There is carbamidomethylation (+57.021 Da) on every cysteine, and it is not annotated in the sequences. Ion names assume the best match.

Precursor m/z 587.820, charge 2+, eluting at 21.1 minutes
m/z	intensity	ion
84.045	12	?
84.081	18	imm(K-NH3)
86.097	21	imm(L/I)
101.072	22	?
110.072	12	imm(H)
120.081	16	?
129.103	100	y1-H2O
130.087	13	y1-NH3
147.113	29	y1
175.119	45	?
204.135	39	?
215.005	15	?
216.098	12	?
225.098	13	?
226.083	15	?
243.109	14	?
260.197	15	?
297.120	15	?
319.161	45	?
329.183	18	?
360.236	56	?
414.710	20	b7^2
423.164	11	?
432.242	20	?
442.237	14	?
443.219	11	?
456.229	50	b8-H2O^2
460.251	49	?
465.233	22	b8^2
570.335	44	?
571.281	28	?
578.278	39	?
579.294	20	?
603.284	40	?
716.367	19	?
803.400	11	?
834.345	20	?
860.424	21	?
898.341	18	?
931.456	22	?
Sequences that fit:
1) RGSYHLNTVK	90%
Theoretical neutral mass: 1173.6255 Da; Share of listed intensity explained: 28%; Bond coverage: 3 of 9; Organism: Ectocarpus siliculosus; Order not fixed by the main ion series: R1-N7
Likely interfering peptide: QNAGSLGNQER, charge 2, m/z 587.28; its peaks: y1 175.119 | b2 243.109 | b6 571.281 | y5 603.284 | y6 716.367 | y7 803.400 | y8 860.424 | y9 931.456

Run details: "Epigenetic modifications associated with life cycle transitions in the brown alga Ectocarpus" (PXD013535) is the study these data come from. The biological source of the sample is Ectocarpus siliculosus. Experimental condition: strain: Ec32; material: histones from isolated nuclei; extract: acid-extracted histones, SDS-PAGE gel band, protease digest. Protease: trypsin. MS/MS on Q Exactive HF-X, fragmentation by HCD.